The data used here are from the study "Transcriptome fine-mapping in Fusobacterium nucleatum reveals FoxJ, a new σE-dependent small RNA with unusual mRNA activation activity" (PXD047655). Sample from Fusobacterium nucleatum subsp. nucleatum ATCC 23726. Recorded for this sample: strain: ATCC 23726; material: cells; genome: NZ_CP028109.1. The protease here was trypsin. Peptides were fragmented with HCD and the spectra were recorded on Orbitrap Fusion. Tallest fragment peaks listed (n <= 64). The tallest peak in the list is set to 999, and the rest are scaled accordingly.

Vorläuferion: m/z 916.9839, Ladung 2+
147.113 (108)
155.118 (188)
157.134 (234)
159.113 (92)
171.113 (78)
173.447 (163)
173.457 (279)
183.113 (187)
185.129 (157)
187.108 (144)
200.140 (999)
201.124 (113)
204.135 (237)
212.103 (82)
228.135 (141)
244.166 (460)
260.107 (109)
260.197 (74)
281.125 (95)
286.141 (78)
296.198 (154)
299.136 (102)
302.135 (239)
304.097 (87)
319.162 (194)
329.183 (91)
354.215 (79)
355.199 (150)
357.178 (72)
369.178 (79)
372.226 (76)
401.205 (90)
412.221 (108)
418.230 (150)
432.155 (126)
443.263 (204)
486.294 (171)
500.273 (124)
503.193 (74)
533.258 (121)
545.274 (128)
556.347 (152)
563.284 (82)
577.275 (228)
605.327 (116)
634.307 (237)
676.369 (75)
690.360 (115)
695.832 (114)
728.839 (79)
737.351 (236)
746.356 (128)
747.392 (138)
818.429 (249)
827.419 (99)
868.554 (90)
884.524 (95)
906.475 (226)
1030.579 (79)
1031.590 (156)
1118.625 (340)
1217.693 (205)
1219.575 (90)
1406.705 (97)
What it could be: {"IAN[Deamidated]GMQVSFNTLIAQPK": "confident"}
PTMs: deamidation on N3
Elemental formula: C81H133N21O25S
Theoretical neutral mass: 1831.9502 Da
Precursor error: +1.7 ppm
Matched intensity: 28%
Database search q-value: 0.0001
Source protein: DNA-binding helix-turn-helix protein (HMPREF0397_0580, D5RBJ5)
Residues: 82-98
Protein's organism: Fusobacterium nucleatum
Precursor neutral mass: 1831.953 Da
Explained peaks:
m/z 147.11: y1
m/z 157.13: a2
m/z 185.13: b2
m/z 244.17: y2
m/z 304.10: int N[Deamidated]GM
m/z 329.18: a4
m/z 354.22: y3-18
m/z 355.20: y3-17
m/z 357.18: b4
m/z 372.23: y3
m/z 432.16: int N[Deamidated]GMQ
m/z 443.26: y4
m/z 556.35: y5
m/z 884.52: y8
m/z 1031.59: y9
m/z 1118.63: y10
m/z 1217.69: y11